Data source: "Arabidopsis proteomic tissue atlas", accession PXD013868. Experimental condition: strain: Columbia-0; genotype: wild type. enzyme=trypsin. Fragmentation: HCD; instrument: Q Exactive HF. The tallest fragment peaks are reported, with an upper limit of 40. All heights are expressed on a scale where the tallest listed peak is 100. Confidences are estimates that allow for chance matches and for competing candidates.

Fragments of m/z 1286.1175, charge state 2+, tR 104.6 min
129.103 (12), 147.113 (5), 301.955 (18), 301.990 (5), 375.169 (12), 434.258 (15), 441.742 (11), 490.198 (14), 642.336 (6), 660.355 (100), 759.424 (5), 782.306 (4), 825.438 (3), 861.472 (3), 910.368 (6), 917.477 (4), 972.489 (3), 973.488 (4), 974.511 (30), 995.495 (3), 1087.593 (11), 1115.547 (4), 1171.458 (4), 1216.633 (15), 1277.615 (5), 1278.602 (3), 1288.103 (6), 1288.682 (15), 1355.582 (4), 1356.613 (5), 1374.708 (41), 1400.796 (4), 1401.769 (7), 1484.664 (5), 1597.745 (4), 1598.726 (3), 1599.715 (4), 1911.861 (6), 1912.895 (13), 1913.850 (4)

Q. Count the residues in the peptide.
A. A total of 23 residues.

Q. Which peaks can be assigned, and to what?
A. 147.113 = y1 +K | 434.258 = y4 +SSL | 660.355 = y6 +PE | 759.424 = y7 +V | 917.477 = y9 +GT | 974.511 = y10 +G | 1087.593 = y11 +L | 1216.633 = y12 +E | 375.169 = b3 +KMD | 490.198 = b4 +D | 782.306 = b6 +EY | 910.368 = b7 +Q | 1171.458 = b9 +NF | 1355.582 = b11 +LA | 1484.664 = b12 +E | 1597.745 = b13 +L | 1911.861 = b17 | 129.103 = y1-H2O | 642.336 = y6-H2O | 1277.615 = prec-NH3++

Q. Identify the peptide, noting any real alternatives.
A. KMDDEYQNFLAELGGTVPESSLK, confident

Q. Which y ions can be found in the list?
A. y1, y4, y6, y7, y9, y10, y11 and y12.